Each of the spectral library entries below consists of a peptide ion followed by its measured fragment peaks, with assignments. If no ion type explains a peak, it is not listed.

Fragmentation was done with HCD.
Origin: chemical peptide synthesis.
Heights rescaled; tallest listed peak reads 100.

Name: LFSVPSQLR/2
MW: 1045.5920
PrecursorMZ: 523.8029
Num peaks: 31
120.081 62 Imm-F
158.092 2 y1-NH3
159.113 5 int. SV-CO
175.119 20 y1
185.091 1 int. PS
187.107 2 int. SV
197.127 1 int. VP
217.097 2 int. FS-H2O
233.165 41 a2
235.107 4 int. FS
261.159 23 b2
271.175 4 y2-NH3
288.203 5 y2
295.139 4 int. PSQ-H2O
300.676 7 y5++
313.151 7 int. PSQ
330.181 31 b3-H2O
348.191 11 b3
399.233 1 y3-NH3
416.261 1 y3
426.237 2 int. PSQL
486.269 1 y4-NH3
503.295 4 y4
582.332 4 y5-H2O
583.315 12 y5-NH3
600.345 100 y5
699.412 8 y6
768.433 2 y7-H2O
769.425 2 y7-NH3
786.447 65 y7
933.516 8 y8
Est. probability: 99%

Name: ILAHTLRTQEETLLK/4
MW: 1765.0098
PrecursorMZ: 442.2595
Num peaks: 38
110.071 5 Imm-H
129.102 16 y1-H2O
130.086 6 y1-NH3
147.113 14 y1
157.134 4 int. LA-CO
181.108 1 int. AH-CO
185.128 3 int. LA
187.144 2 y3++
197.129 2 int. TL-H2O
199.180 15 a2
209.103 6 int. AH
215.139 2 int. TL
227.175 4 b2
260.197 6 y2
322.188 5 int. LAH
373.281 1 y3
437.757 5 p-H2O++++
438.008 3 p-NH3++++
474.328 3 y4
490.276 40 y12+++
513.955 43 y13+++
517.809 2 b9++
536.317 2 b5
551.649 100 y14+++
559.316 3 y9++
582.331 3 b10++
603.372 2 y5
615.857 6 y10++
646.852 3 b11++
657.376 3 y11-H2O++
666.380 28 y11++
688.369 6 b12-H2O++
697.375 8 b12++
714.404 1 y6-H2O
725.905 2 y12-H2O++
734.910 10 y12++
744.911 1 b13-H2O++
770.428 4 y13++
Est. probability: 99%

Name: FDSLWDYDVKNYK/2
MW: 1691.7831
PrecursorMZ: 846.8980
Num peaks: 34
120.080 12 Imm-F
129.102 11 y1-H2O
147.112 9 y1
159.091 9 Imm-W
235.107 9 a2
263.102 24 b2
310.175 15 y2
332.123 35 b3-H2O
350.134 56 b3
424.218 35 y3
435.223 16 a4
445.208 31 b4-H2O
463.218 22 b4
552.313 23 y4
615.792 27 y9++
621.301 12 a5
649.295 18 b5
651.381 27 y5
672.335 16 y10++
706.849 12 y11-H2O++
715.850 90 y11++
764.327 13 b6
766.413 22 y6
773.361 18 y12++
837.891 23 p-H2O++
838.395 43 p-H2O++ M+1
927.382 5 b7
929.473 43 y7
1027.477 10 y8-NH3
1042.408 11 b8
1044.499 90 y8
1141.476 7 b9
1230.577 100 y9
1546.684 11 b12
Est. probability: 99%